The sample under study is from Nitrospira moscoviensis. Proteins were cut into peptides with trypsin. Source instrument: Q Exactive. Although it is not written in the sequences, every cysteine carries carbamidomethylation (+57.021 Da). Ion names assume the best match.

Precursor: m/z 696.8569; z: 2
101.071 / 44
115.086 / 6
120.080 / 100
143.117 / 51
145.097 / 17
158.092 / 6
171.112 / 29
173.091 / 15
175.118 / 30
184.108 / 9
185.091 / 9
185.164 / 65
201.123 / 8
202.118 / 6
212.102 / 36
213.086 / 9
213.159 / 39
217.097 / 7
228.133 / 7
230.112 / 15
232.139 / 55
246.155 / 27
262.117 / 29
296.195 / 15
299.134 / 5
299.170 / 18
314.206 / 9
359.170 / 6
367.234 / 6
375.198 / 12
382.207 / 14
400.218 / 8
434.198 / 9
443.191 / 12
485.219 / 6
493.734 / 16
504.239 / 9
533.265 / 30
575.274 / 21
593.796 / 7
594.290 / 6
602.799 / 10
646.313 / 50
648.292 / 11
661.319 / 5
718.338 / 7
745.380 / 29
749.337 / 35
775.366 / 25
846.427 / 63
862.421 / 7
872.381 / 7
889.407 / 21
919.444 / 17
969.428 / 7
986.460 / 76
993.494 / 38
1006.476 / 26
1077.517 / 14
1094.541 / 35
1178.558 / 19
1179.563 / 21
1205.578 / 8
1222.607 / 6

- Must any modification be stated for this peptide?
  Negative.

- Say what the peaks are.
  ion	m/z
y1	175.118
y2	246.155
y3	375.198
y4	504.239
y5	575.274
y6	646.313
y7	745.380
y8	846.427
y9	993.494
y10	1094.541
y11	1222.607
b2	171.112
b3	299.170
b4	400.218
y1-NH3	158.092
y10-NH3	1077.517
y11-NH3	1205.578
y11-H2O++	602.799
b4-H2O	382.207
a2	143.117
int TV	201.123
int QT-CO	202.118
int QT-H2O	212.102
int VQ	228.133
int QT	230.112
Q immonium	101.071
F immonium	120.080

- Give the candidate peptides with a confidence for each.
  - AVQTFTVAAEEAR, probability 99%
Looks chimeric with: LVTASGITDVSDGR/2 at m/z 695.86, with b2 213.159, y2 232.139, b3 314.206, y4 434.198, y5 533.265, y6 648.292, y7 749.337, y8 862.421, y9 919.444, y10 1006.476, y12 1178.558